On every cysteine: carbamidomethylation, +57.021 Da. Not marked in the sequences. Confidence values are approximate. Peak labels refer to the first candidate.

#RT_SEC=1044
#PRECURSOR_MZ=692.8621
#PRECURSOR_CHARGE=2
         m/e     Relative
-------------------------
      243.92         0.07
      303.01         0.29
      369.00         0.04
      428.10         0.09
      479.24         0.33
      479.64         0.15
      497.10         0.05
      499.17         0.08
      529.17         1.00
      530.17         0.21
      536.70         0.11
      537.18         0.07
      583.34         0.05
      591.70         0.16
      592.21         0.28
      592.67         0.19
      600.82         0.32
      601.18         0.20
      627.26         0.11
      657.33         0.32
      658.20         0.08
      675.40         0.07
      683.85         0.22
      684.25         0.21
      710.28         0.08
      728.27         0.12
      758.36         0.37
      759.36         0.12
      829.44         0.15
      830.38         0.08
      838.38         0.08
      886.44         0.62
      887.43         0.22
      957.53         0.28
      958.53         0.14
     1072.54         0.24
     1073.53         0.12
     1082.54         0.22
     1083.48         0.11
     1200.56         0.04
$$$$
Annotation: 303.01 = y2+, 428.10 = b4+, 479.24 = y9++, 499.17 = b5+, 529.17 = y4+, 530.17 = y4+ isotope, 536.70 = y10++, 600.82 = y11++, 627.26 = b7+, 657.33 = y5+, 658.20 = y5+ isotope, 683.85 = precursor-H2O++, 710.28 = b8-H2O+, 728.27 = b8+, 758.36 = y6+, 759.36 = y6+ isotope, 829.44 = y7+, 830.38 = y7+ isotope, 838.38 = b9-H2O+, 886.44 = y8+, 887.43 = y8+ isotope, 957.53 = y9+, 958.53 = y9+ isotope, 1072.54 = y10+, 1073.53 = y10+ isotope, 1082.54 = b11+, 1083.48 = b11+ isotope, 1200.56 = y11+
Proposed sequence: ALQDAGATKPEQR
Assignment confidence: 99%
Modifications: none; Theoretical neutral mass: 1383.7106 Da; Mass error: -0.7 ppm; Intensity explained: 80%; Bonds covered: 9 of 12; Neutral mass: 1383.710 Da; Residues whose order the peaks leave open: A1-L2, P10-E11, Q12-R13

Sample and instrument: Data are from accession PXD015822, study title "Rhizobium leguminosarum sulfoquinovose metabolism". The sample derives from Rhizobium cf. leguminosarum. The sample: material: whole cell lysate; treatment: sulfoquinovose. The sample was digested using trypsin. Mass spectrometer: LTQ Orbitrap Elite. Fragmentation method: CID. Fragment tolerance: 0.5 m/z.